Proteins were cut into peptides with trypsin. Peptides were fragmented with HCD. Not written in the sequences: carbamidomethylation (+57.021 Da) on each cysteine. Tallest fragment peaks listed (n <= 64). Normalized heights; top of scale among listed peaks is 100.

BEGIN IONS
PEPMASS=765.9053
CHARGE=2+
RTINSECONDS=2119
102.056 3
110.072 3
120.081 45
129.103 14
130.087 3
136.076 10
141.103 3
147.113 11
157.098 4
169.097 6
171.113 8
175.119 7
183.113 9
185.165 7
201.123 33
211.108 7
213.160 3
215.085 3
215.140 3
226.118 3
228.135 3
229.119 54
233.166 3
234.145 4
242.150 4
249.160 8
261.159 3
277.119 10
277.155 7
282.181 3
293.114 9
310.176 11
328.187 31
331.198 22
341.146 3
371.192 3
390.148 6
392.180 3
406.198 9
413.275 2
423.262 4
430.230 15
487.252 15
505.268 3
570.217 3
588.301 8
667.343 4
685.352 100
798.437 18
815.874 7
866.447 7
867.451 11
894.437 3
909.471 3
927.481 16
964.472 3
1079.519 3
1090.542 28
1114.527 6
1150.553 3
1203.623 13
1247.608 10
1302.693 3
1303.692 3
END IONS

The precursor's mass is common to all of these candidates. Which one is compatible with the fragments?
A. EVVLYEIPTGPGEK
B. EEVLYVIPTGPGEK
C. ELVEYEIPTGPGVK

A (EVVLYEIPTGPGEK). Matches (b and y ions) = 12 for A, 6 for B and 2 for C.

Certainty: confident
Fragment annotation: y1 147.113; y4 430.230; y5 487.252; y6 588.301; y7 685.352; y8 798.437; y9 927.481; y10 1090.542; y11 1203.623; y12 1302.693; b2 229.119; b3 328.187; y1-H2O 129.103; y1-NH3 130.087; y7-H2O 667.343; y9-H2O 909.471; b2-H2O 211.108; b3-H2O 310.176; b4-H2O 423.262; a1 102.056; a2 201.123; int(VL-CO) 185.165; int(VL) 213.160; int(LY-CO) 249.160; int(LY) 277.155; int(YE) 293.114; int(GPGE) 341.146; int(LYE) 406.198; int(VLYE) 505.268; Y immonium 136.076; y12 iso1 1303.692